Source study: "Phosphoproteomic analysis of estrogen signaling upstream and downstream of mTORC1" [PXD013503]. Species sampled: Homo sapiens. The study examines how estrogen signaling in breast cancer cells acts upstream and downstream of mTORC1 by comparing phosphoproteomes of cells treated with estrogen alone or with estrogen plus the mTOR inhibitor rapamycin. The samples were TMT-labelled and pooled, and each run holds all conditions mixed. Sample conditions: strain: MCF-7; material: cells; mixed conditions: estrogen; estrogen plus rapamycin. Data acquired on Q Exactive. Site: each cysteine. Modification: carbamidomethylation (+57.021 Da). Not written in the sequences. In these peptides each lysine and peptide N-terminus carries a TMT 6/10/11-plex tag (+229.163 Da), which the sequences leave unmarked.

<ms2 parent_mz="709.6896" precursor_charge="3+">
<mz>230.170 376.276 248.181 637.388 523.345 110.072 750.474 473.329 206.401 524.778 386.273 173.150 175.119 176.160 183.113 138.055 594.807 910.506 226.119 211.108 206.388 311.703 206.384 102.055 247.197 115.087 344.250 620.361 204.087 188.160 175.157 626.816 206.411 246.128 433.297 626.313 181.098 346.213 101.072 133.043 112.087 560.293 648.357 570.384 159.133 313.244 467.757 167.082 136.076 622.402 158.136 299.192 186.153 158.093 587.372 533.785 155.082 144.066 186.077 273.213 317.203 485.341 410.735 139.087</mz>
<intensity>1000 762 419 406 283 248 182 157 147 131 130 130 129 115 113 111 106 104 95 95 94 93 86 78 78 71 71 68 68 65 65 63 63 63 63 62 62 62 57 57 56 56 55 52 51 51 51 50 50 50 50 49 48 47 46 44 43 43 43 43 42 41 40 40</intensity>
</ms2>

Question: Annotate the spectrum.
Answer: y1 = 376.28; y2 = 523.35; y3 = 637.39; y4 = 750.47; y5 = 910.51; b1 = 386.27; b2 = 485.34; b3 = 622.40; b3^2 = 311.70; y3-17 = 620.36; b4-98^2 = 346.21; b5-98^2 = 410.74; b6-98^2 = 467.76; b7-98^2 = 524.78; b8-98^2 = 560.29; immonium E = 102.06; immonium H = 110.07; immonium R-17 = 112.09; immonium C(cam) = 133.04; cleaved tag = 230.17

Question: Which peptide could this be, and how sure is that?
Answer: RVHS[Phospho]ENNACINFK (very high)

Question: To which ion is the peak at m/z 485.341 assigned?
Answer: Ion: b2. m/z: 485.341. Corresponds to the first 2 residues (RV), charge 1+.

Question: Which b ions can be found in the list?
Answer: b1, b2 and b3.

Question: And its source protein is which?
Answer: Cyclin-dependent kinase 14 (CDK14, O94921), residues 92 to 104.